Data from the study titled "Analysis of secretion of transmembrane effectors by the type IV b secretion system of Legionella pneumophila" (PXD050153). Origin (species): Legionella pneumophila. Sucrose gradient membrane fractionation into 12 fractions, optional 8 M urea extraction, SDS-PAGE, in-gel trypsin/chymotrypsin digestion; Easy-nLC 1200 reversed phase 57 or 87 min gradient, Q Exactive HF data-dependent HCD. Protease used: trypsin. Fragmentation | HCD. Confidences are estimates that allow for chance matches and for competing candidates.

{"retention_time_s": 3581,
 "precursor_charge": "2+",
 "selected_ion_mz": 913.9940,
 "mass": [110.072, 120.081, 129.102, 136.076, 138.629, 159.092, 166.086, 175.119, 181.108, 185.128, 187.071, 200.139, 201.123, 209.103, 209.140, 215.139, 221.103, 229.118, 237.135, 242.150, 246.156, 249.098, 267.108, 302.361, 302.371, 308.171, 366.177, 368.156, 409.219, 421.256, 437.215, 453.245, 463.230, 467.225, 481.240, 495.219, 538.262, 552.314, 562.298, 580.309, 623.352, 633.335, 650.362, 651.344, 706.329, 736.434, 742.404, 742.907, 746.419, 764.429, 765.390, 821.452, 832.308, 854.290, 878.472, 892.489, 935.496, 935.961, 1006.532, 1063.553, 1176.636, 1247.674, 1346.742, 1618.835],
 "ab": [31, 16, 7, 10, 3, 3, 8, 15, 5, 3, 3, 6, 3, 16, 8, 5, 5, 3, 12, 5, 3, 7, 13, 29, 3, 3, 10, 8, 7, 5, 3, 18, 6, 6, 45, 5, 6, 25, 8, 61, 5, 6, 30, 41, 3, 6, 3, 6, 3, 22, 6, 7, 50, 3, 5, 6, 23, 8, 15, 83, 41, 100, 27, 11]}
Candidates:
- LTEHVALGAGLDLQYAR: secure, 99%
PTMs: none
Monoisotopic mass: 1825.9686 Da
Precursor mass error: +2.6 ppm
Backbone bonds with an ion: 14 of 16
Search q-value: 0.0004
Precursor neutral mass: 1825.973 Da
Residues whose order the peaks leave open: L1-T2, L13-Q14
Marked peaks: {"175.119": "y1", "246.156": "y2", "409.219": "y3", "650.362": "y5", "765.390": "y6", "878.472": "y7", "935.496": "y8", "1006.532": "y9", "1063.553": "y10", "1176.636": "y11", "1247.674": "y12", "1346.742": "y13", "742.404": "y14²⁺", "215.139": "b2", "481.240": "b4", "580.309": "b5", "651.344": "b6", "764.429": "b7", "821.452": "b8", "892.489": "b9", "463.230": "b4-H2O", "562.298": "b5-H2O", "633.335": "b6-H2O", "746.419": "b7-H2O", "453.245": "a4", "552.314": "a5", "623.352": "a6", "736.434": "a7", "185.128": "internal AL", "201.123": "internal LD-CO", "209.140": "internal HV-CO", "229.118": "internal LD", "237.135": "internal HV", "242.150": "internal LQ", "249.098": "internal EH-H2O", "267.108": "internal EH", "308.171": "internal HVA", "366.177": "internal EHV", "368.156": "internal TEH", "421.256": "internal HVAL", "437.215": "internal EHVA", "467.225": "internal TEHV", "110.072": "immonium H", "136.076": "immonium Y"}